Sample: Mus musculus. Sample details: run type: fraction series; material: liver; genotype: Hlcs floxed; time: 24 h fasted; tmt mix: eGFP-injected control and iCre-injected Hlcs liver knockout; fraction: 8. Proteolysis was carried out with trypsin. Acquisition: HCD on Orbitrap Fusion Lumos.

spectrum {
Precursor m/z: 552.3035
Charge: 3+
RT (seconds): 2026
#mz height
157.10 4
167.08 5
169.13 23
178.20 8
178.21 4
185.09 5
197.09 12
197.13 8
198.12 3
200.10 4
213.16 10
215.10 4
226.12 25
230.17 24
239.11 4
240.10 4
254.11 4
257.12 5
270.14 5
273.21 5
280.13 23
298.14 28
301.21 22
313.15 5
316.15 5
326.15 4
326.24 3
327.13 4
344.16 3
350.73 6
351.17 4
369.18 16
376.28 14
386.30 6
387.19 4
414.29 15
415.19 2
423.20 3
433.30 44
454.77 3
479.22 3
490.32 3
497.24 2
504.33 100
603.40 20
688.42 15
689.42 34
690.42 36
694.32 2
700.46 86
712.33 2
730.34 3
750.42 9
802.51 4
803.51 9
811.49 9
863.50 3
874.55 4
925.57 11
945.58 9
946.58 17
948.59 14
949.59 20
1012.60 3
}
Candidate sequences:
1. (+42.01)-ATTAQQSPQPVAGK(+229.16) [99%]
Mods: acetylation on the N-terminus and a TMT 6/10/11-plex tag on K14
Monoisotopic mass: 1653.8889 Da
Precursor mass error: -0.1 ppm
Intensity explained: 62%
Protein match: THUMP domain-containing protein 1 (Thumpd1, Q99J36)
Protein positions: 2-15
Species: Mus musculus
Residues whose order the peaks leave open: A1-T2, P8-Q9
Fragment annotation:
ion	m/z
SP-CO internal	157.10
SP-H2O internal	167.08
PV-CO internal	169.13
SP internal	185.09
b2-H2O	197.09
PV internal	197.13
PQ-CO internal	198.12
AQ internal	200.10
b2	215.10
PQ internal	226.12
whole tag	230.17
QQ internal	257.12
b3-H2O	298.14
QSP internal	313.15
b3	316.15
QQS-H2O internal	326.15
QQS internal	344.16
y5++	350.73
b4-H2O	369.18
y1	376.28
b4	387.19
AQQS internal	415.19
y2	433.30
y7-NH3++	454.77
b5-H2O	497.24
y3	504.33
y4	603.40
y5	700.46
b7-H2O	712.33
b7	730.34
y6-NH3	811.49
y7	925.57
y8	1012.60